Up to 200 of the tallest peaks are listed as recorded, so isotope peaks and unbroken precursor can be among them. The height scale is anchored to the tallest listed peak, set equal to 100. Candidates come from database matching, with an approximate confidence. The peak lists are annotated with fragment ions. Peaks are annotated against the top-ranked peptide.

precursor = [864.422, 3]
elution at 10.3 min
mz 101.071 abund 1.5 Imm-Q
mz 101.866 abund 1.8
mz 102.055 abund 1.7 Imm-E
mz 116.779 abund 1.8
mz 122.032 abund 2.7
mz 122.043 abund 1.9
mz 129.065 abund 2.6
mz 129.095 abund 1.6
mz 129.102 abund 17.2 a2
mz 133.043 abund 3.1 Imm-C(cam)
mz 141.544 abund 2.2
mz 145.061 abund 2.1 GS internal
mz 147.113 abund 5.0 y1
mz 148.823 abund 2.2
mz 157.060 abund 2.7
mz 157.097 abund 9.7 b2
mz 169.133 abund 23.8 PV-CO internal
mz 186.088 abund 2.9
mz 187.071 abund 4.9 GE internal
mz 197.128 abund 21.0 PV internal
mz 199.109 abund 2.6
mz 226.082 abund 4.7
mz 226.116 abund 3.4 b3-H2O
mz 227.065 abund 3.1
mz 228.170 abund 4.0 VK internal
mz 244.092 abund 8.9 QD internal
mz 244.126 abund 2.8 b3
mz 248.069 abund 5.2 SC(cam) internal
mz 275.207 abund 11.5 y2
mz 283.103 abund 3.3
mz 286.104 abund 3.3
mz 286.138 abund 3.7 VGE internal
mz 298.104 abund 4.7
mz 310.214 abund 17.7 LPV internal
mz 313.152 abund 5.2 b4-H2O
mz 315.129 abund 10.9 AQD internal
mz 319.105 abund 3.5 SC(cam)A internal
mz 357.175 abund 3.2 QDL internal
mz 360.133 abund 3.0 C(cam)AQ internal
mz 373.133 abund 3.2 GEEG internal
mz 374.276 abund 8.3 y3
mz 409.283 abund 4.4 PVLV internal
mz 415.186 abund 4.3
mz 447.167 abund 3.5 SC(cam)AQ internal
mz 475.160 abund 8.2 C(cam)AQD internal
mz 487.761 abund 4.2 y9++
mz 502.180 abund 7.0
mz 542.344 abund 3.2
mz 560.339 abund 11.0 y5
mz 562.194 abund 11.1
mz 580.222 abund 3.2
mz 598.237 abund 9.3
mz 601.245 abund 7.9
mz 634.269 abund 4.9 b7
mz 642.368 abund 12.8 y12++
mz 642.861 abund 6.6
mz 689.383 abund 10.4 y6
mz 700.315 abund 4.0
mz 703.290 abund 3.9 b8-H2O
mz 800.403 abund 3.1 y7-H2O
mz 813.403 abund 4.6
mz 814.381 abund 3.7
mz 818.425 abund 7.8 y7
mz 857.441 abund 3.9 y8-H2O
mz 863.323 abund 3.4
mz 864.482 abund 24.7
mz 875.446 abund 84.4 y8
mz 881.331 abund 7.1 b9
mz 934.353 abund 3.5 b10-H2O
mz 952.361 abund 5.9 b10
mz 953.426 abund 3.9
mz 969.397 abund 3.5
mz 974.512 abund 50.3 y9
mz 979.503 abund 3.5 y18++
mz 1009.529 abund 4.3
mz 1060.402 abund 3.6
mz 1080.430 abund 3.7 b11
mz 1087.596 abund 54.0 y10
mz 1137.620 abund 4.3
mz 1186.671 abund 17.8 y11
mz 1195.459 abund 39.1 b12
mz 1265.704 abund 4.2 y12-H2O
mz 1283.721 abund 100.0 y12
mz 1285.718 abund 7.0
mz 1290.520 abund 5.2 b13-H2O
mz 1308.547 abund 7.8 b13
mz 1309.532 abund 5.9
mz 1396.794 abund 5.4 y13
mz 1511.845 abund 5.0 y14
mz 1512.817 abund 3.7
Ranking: {"VGSSSSESC(cam)AQDLPVLVGEEGEVKK": 0.99}
Modified residues: carbamidomethylation on C9; Molecular formula: C107H179N29O43S; Monoisotopic mass: 2590.2432 Da; Backbone bonds with an ion: 18 of 24; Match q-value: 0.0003

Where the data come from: The enzyme used for digestion was trypsin. Recorded on Orbitrap Fusion Lumos.